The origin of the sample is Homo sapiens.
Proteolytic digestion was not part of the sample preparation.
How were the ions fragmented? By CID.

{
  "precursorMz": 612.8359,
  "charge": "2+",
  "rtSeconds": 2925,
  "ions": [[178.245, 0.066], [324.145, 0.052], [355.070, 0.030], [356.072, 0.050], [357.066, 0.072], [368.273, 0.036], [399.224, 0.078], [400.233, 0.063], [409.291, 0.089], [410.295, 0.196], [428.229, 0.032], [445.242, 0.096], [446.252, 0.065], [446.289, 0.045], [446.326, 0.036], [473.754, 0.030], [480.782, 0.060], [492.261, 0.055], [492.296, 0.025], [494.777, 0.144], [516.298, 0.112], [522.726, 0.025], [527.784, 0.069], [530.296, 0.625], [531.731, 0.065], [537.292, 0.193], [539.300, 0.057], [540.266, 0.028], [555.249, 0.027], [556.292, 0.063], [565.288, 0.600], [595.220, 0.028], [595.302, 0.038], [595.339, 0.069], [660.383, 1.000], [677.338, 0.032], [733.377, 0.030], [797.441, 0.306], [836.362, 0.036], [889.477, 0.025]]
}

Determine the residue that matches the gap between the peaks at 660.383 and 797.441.
Gap 137.058: histidine (H), residue mass 137.059.

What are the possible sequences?
  IGAWHPARVAF [very strong]

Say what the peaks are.
324.15 = internal-WH; 399.22 = y_7++; 400.23 = a_4+; 428.23 = b_4+; 445.24 = b_8++; 492.26 = y_8++; 492.30 = y_4+; 494.78 = b_9++; 527.78 = y_9++; 530.30 = b_10++; 537.29 = a_5+; 556.29 = y_10++; 565.29 = b_5+; 660.38 = y_6+; 733.38 = b_7+; 797.44 = y_7+; 889.48 = b_8+

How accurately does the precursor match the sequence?
Theory gives m/z 612.8355; the error is then +0.7 ppm.

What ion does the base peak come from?
Ion y_6+ is the peak at m/z 660.383: the last 6 residues (PARVAF), charge 1+.